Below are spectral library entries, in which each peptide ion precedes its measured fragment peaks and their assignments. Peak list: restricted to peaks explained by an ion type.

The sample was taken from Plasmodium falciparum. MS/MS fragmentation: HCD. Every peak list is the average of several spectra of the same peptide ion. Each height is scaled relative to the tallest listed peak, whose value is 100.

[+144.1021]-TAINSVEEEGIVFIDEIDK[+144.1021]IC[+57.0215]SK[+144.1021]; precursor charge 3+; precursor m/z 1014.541
145.108 33 intact tag
218.161 16 a1
246.157 25 b1
291.215 100 y1
317.194 34 b2
378.247 13 y2
402.285 19 a3
430.278 27 b3
462.283 28 y5++
538.279 27 y3
544.321 23 b4
613.344 18 b5-H2O
614.333 13 b5-NH3
631.353 22 b5
640.861 17 y8++
712.410 23 b6-H2O
730.427 16 b6
859.467 23 b7
923.566 22 y5
960.515 17 a8
988.507 14 b8
1038.594 16 y6
1174.568 28 b10
Reliability: 99%

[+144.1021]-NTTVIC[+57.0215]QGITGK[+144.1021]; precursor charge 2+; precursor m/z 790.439
145.109 46 intact tag
201.124 12 internal TV
259.154 36 b1
291.216 71 y1
346.120 12 internal C[+57.0215]QG
348.238 61 y2
360.202 23 b2
443.239 51 b3-H2O
449.287 100 y3
461.250 48 b3
532.324 18 a4
542.308 53 b4-H2O
560.320 69 b4
562.371 18 y4
619.393 55 y5
673.405 32 b5
730.429 19 y6-NH3
747.456 23 y6
781.439 15 precursor-H2O++
907.483 72 y7
1119.637 22 y9
1220.686 11 y10
Reliability: 99%

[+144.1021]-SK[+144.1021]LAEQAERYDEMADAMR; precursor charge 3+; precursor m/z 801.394
136.076 9 immonium Y
145.109 9 intact tag
158.093 9 y1-NH3
175.119 44 y1
232.142 5 b1
289.133 7 y2-NH3
360.171 4 y3-NH3
377.197 100 y3
409.256 6 b5++
473.286 16 b6++
486.329 5 b2-H2O
492.225 5 y4
504.341 9 b2
508.803 8 b7++
563.261 7 y5
573.329 11 b8++
589.429 6 a3
617.424 10 b3
629.272 13 y10++
642.863 9 b9-NH3++
651.376 12 b9++
688.464 8 b4
694.301 15 y6
724.344 4 y17+++
781.913 5 b11-NH3++
782.404 4 b11-NH3++ iso1
790.424 37 b11++
793.341 16 y13++
795.393 29 precursor-H2O+++
817.504 15 b5
823.345 28 y7
854.942 16 b12++
893.380 14 y15++
920.463 9 b13++
938.370 8 y8
945.562 4 b6
949.925 12 y16++
955.984 7 b14++
1004.488 5 b15-H2O++
1013.495 68 b15++
1049.015 13 b16++
1086.024 8 y17++
1101.432 7 y9
1114.537 4 b17++
1145.644 4 b8
Reliability: 99%

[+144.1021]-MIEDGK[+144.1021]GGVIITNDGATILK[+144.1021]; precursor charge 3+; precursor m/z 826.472
145.108 29 intact tag
173.056 5 internal DG
187.145 3 internal IT-CO
215.140 3 internal IT
248.155 6 a1
276.150 13 b1
291.216 100 y1
389.236 4 b2
404.301 60 y2
517.386 10 y3
518.280 4 b3
538.790 27 b8++
588.324 39 b9++
618.435 10 y4
633.307 10 b4
644.867 19 b10++
701.410 3 b11++
746.494 11 y6
861.520 3 y7
975.565 3 y8
1175.639 4 b9
Reliability: 99%

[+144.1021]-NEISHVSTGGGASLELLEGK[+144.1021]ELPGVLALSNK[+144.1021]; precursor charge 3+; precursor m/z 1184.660
110.071 22 immonium H
145.108 34 intact tag
259.153 18 b1
291.216 47 y1
388.195 62 b2
405.258 26 y2
492.290 55 y3
501.279 64 b3
570.300 28 b4-H2O
572.352 16 internal LEGK[+144.1021]
588.312 49 b4
605.374 29 y4
662.322 14 b13-H2O++
676.411 35 y5
697.374 22 a5
707.360 36 b5-H2O
725.373 69 b5
789.494 16 y6
792.388 28 b15++
807.495 27 y13++
824.438 67 b6
911.467 18 b7
1042.638 100 y9
1155.717 17 y10
1178.650 29 precursor-H2O+++
1199.135 38 b21++
1255.670 33 b22++
1364.769 60 y25++
1414.304 23 y26++
1482.831 21 y27++
1526.352 17 y28++
Reliability: 99%